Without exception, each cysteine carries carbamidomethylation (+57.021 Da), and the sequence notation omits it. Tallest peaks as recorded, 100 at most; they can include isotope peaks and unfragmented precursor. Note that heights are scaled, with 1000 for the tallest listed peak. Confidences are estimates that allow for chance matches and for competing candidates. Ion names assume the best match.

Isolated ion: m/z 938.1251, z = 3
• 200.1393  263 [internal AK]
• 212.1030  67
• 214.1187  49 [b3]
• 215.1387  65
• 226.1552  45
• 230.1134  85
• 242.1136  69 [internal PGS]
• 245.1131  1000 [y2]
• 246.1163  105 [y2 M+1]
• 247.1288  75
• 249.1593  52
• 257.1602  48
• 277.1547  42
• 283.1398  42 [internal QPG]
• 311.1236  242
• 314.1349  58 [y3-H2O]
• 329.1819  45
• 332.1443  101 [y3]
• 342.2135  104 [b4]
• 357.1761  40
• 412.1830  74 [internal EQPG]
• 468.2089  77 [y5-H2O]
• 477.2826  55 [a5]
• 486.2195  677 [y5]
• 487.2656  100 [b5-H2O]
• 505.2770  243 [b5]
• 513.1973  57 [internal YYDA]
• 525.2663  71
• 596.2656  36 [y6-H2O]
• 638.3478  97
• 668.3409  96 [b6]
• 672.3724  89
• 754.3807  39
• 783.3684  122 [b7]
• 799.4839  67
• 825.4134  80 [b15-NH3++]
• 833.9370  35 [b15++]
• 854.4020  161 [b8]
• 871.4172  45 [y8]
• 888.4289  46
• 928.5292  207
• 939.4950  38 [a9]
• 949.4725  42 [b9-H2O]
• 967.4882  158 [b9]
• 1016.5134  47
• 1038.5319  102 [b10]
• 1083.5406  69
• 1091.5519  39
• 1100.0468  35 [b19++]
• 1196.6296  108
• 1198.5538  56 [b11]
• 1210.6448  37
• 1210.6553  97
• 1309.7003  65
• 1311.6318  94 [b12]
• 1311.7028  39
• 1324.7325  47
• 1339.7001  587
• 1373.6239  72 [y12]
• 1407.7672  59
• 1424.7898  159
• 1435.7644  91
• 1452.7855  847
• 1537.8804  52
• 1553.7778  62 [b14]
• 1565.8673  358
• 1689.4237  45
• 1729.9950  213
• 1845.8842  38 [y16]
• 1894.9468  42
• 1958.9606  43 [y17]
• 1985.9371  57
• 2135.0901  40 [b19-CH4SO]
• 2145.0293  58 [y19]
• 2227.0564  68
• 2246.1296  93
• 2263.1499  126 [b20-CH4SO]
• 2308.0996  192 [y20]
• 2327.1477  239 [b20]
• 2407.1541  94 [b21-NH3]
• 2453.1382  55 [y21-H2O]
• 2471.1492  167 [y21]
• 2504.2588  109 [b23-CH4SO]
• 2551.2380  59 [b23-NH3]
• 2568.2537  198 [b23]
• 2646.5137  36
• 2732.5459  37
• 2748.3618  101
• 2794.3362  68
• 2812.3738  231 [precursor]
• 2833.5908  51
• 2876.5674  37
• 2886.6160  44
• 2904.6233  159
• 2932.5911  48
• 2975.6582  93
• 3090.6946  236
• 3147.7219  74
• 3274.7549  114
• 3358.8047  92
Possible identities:
#1 AAAKYYDAIACLKNLQM[Oxidation]KEQPGSPE, probability 99%
Mods: oxidation on M17 | Theoretical neutral mass: 2811.3572 Da | Backbone bonds with an ion: 18 of 24 | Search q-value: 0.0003 | Source protein: AH receptor-interacting protein (AIP, O00170) | Location: 198-222 | Neutral mass: 2811.353 Da | Residues the ladder does not order: Q16-M17, K18-E19, P21-G22, P24-E25

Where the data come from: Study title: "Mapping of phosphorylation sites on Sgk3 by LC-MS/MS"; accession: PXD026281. Source species: Homo sapiens. Affinity- and ion-exchange-purified Sgk3 was reduced, alkylated with iodoacetamide, digested with GluC in urea/ammonium bicarbonate, and desalted on C18 stagetips. Nano-LC on a C18 column with a 60 min gradient, then data-dependent HCD on a Q Exactive HF or HF-X. Sample conditions: strain: HEK 293T cells (expression host); material: purified recombinant Sgk3 protein; extract: GluC digest. The protease here was Glu-C. Fragments with a clear isotope pattern were recalculated as singly charged ions.